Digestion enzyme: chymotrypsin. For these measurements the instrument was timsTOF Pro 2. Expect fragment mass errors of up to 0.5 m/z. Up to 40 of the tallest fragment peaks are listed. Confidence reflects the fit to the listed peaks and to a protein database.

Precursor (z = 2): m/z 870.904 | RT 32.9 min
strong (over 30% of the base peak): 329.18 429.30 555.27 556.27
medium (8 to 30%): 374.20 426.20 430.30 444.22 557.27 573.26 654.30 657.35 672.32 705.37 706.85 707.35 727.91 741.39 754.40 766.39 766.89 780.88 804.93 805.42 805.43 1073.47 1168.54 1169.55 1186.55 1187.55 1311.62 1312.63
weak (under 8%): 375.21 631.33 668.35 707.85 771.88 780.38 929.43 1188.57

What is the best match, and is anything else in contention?
EWQEVEKGSLPEFY
Probability correct: 99%

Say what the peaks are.
y(4) (555.27); y(4) M+1 (556.27); y(2) (329.18); b(10) (1186.55); b(4) (573.26); y(10) or b(10)-H2O (1168.54); b(12)++ (706.85); b(5) (672.32); b(10) M+1 (1187.55); b(9) (1073.47); b(3) (444.22); b(3)-H2O (426.20); b(5)-H2O (654.30); b(13)++ (780.38); y(5) (668.35); b(7) (929.43)

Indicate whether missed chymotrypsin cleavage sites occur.
The missed-cleavage count is 2, with no cut after W2 and F13.

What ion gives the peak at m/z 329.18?
That peak, m/z 329.18, is y(2): the last 2 residues (FY), charge 1+.

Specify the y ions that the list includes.
y2, y4 and y5.